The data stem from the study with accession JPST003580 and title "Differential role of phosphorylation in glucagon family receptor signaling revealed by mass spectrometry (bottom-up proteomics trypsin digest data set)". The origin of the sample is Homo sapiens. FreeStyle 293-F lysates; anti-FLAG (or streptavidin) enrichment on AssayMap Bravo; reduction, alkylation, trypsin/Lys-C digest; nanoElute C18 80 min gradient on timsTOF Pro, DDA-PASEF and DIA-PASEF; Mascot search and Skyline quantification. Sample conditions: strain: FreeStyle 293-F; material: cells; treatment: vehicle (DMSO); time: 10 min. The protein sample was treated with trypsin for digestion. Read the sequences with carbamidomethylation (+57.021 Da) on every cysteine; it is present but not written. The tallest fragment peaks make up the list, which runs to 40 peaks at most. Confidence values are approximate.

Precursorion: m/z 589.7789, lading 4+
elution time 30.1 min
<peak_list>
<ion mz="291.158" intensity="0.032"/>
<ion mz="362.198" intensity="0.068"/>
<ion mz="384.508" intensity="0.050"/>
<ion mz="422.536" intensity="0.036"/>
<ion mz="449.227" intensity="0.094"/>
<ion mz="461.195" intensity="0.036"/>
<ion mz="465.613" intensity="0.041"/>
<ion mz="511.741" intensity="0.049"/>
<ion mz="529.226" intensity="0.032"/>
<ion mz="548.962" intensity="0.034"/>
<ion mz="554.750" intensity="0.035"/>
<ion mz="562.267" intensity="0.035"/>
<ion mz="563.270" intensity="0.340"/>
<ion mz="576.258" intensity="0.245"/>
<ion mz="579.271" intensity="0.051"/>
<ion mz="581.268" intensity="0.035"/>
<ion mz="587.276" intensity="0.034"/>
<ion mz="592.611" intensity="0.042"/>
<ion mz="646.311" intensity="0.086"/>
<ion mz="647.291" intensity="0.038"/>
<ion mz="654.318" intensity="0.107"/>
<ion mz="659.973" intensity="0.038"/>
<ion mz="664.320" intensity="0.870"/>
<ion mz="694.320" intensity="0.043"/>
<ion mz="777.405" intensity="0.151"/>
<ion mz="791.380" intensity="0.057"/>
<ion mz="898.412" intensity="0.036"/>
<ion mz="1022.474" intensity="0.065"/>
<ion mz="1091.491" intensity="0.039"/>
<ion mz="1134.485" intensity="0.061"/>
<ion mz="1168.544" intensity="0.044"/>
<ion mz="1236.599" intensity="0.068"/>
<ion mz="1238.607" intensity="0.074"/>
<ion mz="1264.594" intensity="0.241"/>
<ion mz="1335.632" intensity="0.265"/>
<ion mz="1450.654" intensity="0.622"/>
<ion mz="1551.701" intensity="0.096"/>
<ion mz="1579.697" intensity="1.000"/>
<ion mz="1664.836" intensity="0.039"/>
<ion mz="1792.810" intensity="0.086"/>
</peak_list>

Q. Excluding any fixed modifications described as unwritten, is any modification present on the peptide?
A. No reportable modification.

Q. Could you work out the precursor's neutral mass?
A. Neutral mass = 4 × (m/z − 1.00728) = 2355.086 Da.

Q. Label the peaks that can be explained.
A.
362.198,y4
449.227,y5 +S
563.270,y6 +N
664.320,y7 +T
777.405,y8 +I
1022.474,b8
511.741,b8^2+
576.258,b9^2+ +E
384.508,b9^3+
1264.594,b10 +L
1335.632,b11 +A
1450.654,b12 +D
1579.697,b13 +E
646.311,y7-H2O
647.291,y7-NH3
1091.491,y20-H2O^2+
1134.485,b9-NH3
1236.599,a10
1551.701,a13

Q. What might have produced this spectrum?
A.
#1 RHAEQERDELADEITNSASGK [firm, 99%]

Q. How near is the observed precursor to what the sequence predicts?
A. The computed m/z is 589.7835; the error is therefore -7.9 ppm.

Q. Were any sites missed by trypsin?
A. Count: 2. Location: after R1 and R7.